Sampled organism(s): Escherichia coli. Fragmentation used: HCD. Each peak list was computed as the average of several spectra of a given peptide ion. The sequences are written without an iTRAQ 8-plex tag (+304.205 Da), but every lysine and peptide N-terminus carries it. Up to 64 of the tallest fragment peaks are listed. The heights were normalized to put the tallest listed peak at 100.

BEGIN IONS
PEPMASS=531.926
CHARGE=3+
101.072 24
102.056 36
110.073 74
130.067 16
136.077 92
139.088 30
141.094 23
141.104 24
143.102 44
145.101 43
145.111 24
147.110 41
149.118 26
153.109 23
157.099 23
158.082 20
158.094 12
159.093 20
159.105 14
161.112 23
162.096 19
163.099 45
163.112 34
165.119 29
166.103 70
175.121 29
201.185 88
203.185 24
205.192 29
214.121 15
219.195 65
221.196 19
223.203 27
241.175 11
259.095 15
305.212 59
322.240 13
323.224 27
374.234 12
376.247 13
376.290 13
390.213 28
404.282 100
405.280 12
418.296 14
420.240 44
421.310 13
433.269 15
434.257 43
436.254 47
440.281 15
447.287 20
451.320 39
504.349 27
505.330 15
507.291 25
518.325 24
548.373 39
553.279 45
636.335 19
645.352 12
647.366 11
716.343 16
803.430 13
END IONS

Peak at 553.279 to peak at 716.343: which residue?
Gap of 163.064 observed, consistent with residue mass 163.063 for tyrosine (Y).

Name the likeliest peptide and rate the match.
MAENQYYGTGR
ID confidence: 99%

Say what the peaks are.
immonium Q 101.072, immonium E 102.056, immonium Y 136.077, y1-NH3 158.094, y1 175.121, tag ion 305.212, y4 390.213, b1 436.254, b2 507.291, y5 553.279, b3 636.335, y6 716.343

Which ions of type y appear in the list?
y1, y4, y5 and y6.